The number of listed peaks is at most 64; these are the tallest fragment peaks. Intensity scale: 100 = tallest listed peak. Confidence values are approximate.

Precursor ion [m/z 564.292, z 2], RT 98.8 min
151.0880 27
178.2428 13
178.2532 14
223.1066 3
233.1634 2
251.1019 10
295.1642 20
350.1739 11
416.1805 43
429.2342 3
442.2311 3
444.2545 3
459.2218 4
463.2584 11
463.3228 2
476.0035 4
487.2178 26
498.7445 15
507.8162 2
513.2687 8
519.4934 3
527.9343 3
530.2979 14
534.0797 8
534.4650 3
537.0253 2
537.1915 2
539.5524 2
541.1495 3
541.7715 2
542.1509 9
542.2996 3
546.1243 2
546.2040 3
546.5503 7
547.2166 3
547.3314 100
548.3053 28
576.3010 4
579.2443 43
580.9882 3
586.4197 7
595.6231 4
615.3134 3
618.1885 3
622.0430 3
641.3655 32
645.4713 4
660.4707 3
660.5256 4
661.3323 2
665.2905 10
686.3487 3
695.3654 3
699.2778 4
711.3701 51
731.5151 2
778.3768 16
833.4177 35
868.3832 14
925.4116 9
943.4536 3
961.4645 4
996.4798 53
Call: [-17.0265]-QEFVKAFYL (near certain)
Chemical formula: C57H78N10O14
From protein: 26S proteasome non-ATPase regulatory subunit 7 (PSMD7, P51665)
Location: 243-251
Order not fixed by the main ion series: Q1-E2, F3-V4
Peak assignments: 295.1642 y(2); 442.2311 y(3); 444.2545 y(7)++; 459.2218 a(4); 487.2178 b(4); 498.7445 b(8)++; 513.2687 y(4); 615.3134 b(5); 641.3655 y(5); 686.3487 b(6); 833.4177 b(7); 996.4798 b(8)
Likely interfering peptide: AYISLYSYF (2+), giving 416.1805 y(3); 548.3053 b(5); 579.2443 y(4); 711.3701 b(6); 961.4645 b(8)

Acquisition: The specimen is from Homo sapiens. Conditions of this sample: material: CD34-enriched hematopoietic progenitor cells from mobilized blood; clinical group: benign (no hematological malignancy); extract: HLA class I peptides (W6/32 immunoaffinity); method: nano-LC-MS/MS, Orbitrap Fusion Lumos, CID, positive. Protease: none. These are CID spectra.